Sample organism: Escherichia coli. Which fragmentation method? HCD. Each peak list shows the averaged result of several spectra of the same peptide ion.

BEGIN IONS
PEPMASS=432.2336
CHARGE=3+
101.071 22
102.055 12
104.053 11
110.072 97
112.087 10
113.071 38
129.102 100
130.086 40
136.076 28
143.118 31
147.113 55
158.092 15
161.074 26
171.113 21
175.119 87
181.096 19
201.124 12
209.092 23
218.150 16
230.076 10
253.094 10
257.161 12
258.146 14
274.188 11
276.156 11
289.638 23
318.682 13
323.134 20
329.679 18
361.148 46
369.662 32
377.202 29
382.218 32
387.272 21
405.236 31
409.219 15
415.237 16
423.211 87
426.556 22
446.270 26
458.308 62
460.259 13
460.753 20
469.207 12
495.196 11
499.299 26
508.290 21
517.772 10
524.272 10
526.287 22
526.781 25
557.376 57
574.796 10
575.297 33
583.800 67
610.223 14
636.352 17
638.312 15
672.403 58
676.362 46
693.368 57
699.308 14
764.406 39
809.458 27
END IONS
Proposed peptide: KNNQ[+0.9840]HDVAIVR (40%); alternatively KN[+0.9840]NQHDVAIVR (40%); alternatively KNN[+0.9840]QHDVAIVR (15%)
Protein: 2-oxoglutarate dehydrogenase E1 component (sucA, P0AFG3)
Location: 834-844
Species: Escherichia coli
Ion assignments (best match):
| m/z | ion |
|---|---|
| 175.119 | y1 +R |
| 274.188 | y2 +V |
| 387.272 | y3 +I |
| 458.308 | y4 +A |
| 557.376 | y5 +V |
| 672.403 | y6 +D |
| 809.458 | y7 +H |
| 405.236 | y7^2 |
| 526.781 | y9^2 +NQ[+0.9840] |
| 583.800 | y10^2 +N |
| 369.662 | b6^2 |
| 158.092 | y1-17 |
| 257.161 | y2-17 |
| 460.753 | y8-18^2 |
| 517.772 | y9-18^2 |
| 574.796 | y10-18^2 |
| 113.071 | b2-18^2 |
| 469.207 | b4-17 |
| 361.148 | b6-17^2 |
| 426.556 | precursor-17^3 |
| 143.118 | VA-28 internal |
| 171.113 | VA internal |
| 253.094 | HD internal |
| 495.196 | NNQ[+0.9840]H internal |
| 110.072 | immonium H |
| 112.087 | immonium R-17 |